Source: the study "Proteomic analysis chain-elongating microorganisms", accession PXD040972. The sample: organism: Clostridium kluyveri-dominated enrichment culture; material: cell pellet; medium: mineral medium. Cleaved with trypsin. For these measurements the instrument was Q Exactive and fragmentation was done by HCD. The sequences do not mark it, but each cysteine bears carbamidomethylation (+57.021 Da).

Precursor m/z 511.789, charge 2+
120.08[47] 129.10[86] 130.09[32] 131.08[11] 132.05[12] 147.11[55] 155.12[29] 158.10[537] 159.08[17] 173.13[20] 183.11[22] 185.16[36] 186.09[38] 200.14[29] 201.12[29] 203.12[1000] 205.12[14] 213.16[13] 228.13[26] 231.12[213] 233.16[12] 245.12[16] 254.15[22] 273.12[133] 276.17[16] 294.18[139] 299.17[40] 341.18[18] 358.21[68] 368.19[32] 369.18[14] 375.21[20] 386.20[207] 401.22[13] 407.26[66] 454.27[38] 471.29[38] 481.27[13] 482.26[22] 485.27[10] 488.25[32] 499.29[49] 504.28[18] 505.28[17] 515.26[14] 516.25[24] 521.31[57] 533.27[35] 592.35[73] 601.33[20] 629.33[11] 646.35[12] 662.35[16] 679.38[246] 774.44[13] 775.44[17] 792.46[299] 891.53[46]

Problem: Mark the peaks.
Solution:
| m/z | ion |
|---|---|
| 147.11 | y1 |
| 294.18 | y2 |
| 407.26 | y3 |
| 521.31 | y4 |
| 592.35 | y5 |
| 679.38 | y6 |
| 792.46 | y7 |
| 891.53 | y8 |
| 231.12 | b2 |
| 129.10 | y1-H2O |
| 130.09 | y1-NH3 |
| 276.17 | y2-H2O |
| 504.28 | y4-NH3 |
| 662.35 | y6-NH3 |
| 774.44 | y7-H2O |
| 203.12 | a2 |
| 131.08 | int. SA-CO |
| 159.08 | int. SA |
| 173.13 | int. IS-CO |
| 183.11 | int. IS-H2O |
| 185.16 | int. VI-CO |
| 186.09 | int. AN |
| 200.14 | int. NL-CO |
| 201.12 | int. IS |
| 213.16 | int. VI |
| 228.13 | int. NL |
| 273.12 | int. SAN |
| 299.17 | int. ANL |
| 375.21 | int. NLF |
| 386.20 | int. ISAN |
| 120.08 | F immonium |

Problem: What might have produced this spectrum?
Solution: {"MVISANLFK": "99%"}

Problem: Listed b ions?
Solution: b2.

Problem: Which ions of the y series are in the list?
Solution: y1, y2, y3, y4, y5, y6, y7 and y8.